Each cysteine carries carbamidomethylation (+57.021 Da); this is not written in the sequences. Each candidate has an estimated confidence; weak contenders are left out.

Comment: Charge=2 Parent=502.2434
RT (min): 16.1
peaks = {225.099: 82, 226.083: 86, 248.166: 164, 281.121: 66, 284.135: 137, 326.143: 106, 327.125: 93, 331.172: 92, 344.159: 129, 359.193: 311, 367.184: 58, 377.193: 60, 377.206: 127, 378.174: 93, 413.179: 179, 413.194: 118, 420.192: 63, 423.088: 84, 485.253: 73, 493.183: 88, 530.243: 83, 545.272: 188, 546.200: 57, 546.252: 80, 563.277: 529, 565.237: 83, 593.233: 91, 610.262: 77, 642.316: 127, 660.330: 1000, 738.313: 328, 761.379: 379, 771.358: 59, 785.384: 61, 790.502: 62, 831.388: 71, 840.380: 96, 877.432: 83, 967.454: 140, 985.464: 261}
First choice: QNTPWETK
Est. probability: 99%
Alternative assignments: n/a
Monoisotopic mass: 1002.4771 Da
Precursor error: -4.8 ppm
Share of listed intensity explained: 65%
Backbone bonds with an ion: 4 of 7
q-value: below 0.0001
Peak annotations:
m/z 377.206: y3
m/z 563.277: y4
m/z 660.330: y5
m/z 761.379: y6
m/z 344.159: b3
m/z 359.193: y3-H2O
m/z 545.272: y4-H2O
m/z 546.252: y4-NH3
m/z 642.316: y5-H2O
m/z 225.099: b2-H2O
m/z 226.083: b2-NH3
m/z 326.143: b3-H2O
m/z 327.125: b3-NH3
m/z 610.262: b5-NH3
m/z 738.313: b6-H2O
m/z 284.135: int PW
m/z 413.179: int PWE

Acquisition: The sample derives from Bos taurus. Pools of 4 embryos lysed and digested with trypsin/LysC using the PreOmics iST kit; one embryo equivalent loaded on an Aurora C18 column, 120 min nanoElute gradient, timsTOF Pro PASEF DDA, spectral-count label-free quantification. Experimental condition: material: pool of 4 embryos; time: blastocyst. Proteolysis was carried out with trypsin. Spectra were acquired on timsTOF.